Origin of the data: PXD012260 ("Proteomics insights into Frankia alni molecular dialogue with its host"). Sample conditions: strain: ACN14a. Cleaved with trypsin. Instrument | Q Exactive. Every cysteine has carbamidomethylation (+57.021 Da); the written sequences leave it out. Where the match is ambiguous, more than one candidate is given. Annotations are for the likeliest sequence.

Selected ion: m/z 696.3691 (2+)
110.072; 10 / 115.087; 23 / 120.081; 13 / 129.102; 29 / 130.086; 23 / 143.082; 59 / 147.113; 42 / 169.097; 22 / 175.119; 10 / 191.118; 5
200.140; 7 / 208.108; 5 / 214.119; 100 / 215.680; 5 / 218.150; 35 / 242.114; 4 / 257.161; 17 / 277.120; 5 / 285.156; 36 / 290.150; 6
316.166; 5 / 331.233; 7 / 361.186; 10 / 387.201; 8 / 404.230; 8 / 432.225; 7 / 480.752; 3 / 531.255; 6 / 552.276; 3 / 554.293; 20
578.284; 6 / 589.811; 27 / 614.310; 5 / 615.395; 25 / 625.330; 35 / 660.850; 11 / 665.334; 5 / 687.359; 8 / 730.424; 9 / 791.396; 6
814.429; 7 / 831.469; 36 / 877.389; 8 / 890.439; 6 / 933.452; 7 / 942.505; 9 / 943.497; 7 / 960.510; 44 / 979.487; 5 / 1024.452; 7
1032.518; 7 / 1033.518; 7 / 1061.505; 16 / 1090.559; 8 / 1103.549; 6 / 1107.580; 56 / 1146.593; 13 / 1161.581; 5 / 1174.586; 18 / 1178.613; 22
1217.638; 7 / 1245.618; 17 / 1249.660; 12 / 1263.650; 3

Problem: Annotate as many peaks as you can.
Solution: y1 (147.113), y2 (218.150), y3 (331.233), y5 (615.395), y6 (730.424), y7 (831.469), y8 (960.510), y9 (1107.580), y9^2 (554.293), y10 (1178.613), y10^2 (589.811), y11 (1249.660), y11^2 (625.330), y12^2 (660.850), b2 (143.082), b3 (214.119), b4 (285.156), b5 (432.225), b9 (933.452), b10 (1061.505), b10^2 (531.255), b11 (1174.586), b12 (1245.618), y1-H2O (129.102), y1-NH3 (130.086), y2-H2O (200.140), y8-H2O (942.505), y9-NH3 (1090.559), y10-NH3 (1161.581), b12-H2O^2 (614.310), a2 (115.087), a4 (257.161), a5 (404.230), a11 (1146.593), p-H2O^2 (687.359), internal-FE (277.120), internal-AAF (290.150), internal-AAAF (361.186), imm F (120.081)

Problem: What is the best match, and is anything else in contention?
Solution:
- AAAAFETDRQLAK	firm, 99%

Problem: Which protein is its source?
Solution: Zinc metalloendopeptidase (FRAAL4107, Q0RIC1), residues 444 to 456.

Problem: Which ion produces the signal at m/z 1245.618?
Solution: m/z 1245.618 is labelled b12, which refers to the first 12 residues (AAAAFETDRQLA), charge 1+.

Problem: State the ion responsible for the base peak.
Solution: At m/z 214.119: b3, corresponding to the first 3 residues (AAA), charge 1+.